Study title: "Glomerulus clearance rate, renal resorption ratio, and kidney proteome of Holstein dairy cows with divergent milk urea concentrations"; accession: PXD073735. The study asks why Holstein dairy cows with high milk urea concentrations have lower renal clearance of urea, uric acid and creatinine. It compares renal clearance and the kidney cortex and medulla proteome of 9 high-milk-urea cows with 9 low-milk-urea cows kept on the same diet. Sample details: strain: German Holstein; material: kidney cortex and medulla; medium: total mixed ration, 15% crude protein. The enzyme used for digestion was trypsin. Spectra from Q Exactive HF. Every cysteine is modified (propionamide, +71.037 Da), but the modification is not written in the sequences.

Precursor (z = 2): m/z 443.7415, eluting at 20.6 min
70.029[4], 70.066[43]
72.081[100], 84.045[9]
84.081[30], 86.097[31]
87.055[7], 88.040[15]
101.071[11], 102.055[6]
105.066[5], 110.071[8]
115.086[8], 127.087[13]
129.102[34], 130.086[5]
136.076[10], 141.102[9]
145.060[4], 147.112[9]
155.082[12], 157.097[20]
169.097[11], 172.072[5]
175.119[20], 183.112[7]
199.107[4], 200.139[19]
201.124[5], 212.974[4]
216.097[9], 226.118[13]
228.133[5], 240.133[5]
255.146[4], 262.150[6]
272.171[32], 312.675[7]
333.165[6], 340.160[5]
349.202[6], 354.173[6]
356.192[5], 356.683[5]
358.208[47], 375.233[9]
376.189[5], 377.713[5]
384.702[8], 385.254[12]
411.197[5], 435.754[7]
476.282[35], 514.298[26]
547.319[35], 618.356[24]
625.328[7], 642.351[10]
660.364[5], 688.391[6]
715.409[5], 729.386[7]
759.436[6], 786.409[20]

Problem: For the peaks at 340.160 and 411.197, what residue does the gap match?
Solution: Spacing 71.037 -> alanine (A), residue mass 71.037.

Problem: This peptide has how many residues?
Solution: The peptide has 10 residues.

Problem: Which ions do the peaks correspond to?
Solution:
- 175.119: y1
- 262.150: y2
- 375.233: y3
- 476.282: y4
- 547.319: y5
- 618.356: y6
- 715.409: y7
- 358.208: y7^2
- 172.072: b3
- 340.160: b5
- 411.197: b6
- 625.328: b8
- 349.202: y7-18^2
- 377.713: y8-18^2
- 87.055: a2
- 226.118: GPA internal
- 240.133: PAA internal
- 70.066: P immonium
- 86.097: L/I immonium

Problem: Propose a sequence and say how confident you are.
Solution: GGGPAATLSR
Estimated probability: 99%
Likely also present: VGSQEIPR [z=2] - b2 157.097, y2 272.171, y3 385.254, y4 514.298, y6 729.386, y7 786.409